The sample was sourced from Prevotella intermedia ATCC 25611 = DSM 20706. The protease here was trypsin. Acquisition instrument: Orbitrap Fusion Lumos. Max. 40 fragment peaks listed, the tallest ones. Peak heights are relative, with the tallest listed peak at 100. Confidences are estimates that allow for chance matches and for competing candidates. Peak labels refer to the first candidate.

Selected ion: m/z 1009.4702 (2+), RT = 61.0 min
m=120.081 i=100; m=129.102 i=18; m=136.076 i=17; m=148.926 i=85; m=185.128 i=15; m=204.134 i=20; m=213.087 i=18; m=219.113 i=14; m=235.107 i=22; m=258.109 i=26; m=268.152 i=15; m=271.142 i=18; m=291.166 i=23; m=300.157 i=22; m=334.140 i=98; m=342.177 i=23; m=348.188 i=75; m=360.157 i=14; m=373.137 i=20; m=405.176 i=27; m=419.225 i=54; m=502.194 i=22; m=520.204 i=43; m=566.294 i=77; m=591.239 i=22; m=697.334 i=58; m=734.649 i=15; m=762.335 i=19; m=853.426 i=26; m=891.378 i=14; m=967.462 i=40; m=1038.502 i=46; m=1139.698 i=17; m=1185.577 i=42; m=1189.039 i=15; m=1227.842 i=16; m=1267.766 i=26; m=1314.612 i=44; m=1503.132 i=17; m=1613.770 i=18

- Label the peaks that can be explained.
  imm(F) at 120.081; y1-H2O at 129.102; int. AL at 185.128; y2 at 204.134; int. FA at 219.113; int. ADA at 258.109; int. NK(+27.99) at 271.142; y3 at 291.166; int. DAL at 300.157; b3 at 334.140; int. ANK(+27.99) at 342.177; y4 at 348.188; b4 at 405.176; y5 at 419.225; b5-H2O at 502.194; b5 at 520.204; y6 at 566.294; b6 at 591.239; y7 at 697.334; y8 at 853.426; y9 at 967.462; y10 at 1038.502; y11 at 1185.577; y12 at 1314.612; y15 at 1613.770

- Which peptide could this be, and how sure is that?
  ADFADALEFANK(+27.99)MFAGSGK
Estimated confidence: high, 90%
Next best: none in contention

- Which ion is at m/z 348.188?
  mz=348.188; ion=y4; description=the last 4 residues (GSGK), charge 1+

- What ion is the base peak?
  Ion: imm(F). m/z: 120.081. Corresponds to the immonium ion of phenylalanine.

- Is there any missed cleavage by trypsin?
  No site was missed.